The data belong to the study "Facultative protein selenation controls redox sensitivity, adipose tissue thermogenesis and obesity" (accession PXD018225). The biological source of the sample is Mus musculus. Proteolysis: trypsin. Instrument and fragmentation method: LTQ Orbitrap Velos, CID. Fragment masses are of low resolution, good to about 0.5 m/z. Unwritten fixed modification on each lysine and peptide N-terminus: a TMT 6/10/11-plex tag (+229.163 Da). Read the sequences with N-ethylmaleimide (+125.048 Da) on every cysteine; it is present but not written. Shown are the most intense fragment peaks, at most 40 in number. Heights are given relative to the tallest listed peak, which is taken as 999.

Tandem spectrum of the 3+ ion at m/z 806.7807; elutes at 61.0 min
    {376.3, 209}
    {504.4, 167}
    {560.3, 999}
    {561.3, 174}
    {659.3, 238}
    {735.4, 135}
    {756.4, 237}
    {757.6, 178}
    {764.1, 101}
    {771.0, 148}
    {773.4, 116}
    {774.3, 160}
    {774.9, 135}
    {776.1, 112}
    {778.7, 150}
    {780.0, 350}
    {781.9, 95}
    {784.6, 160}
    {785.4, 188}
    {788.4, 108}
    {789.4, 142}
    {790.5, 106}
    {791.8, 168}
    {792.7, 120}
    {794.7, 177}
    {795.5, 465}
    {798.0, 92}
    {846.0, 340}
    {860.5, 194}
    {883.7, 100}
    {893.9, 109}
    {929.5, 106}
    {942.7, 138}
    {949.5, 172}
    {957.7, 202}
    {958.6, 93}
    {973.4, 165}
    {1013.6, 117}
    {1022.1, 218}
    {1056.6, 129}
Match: QIDGIGSGVNFQLNNQQK (strong)
Modified residues: only the fixed ones | Monoisotopic mass: 2417.3069 Da | Error: +5.5 ppm | Bonds covered: 7 of 17 | Residues the ladder does not order: Q1-I5, G6-V9, N10-F11, Q12-L13
Matched peaks:
| m/z | ion |
|---|---|
| 376.3 | y1 |
| 504.4 | y2 |
| 659.3 | b11++ |
| 756.4 | b5 |
| 771.0 | b13-H2O++ |
| 780.0 | b13++ |
| 795.5 | b6-H2O |
| 860.5 | y5 |
| 893.9 | b15++ |
| 929.5 | a8 |
| 1022.1 | b17++ or y17-H2O++ |
| 1056.6 | b9 |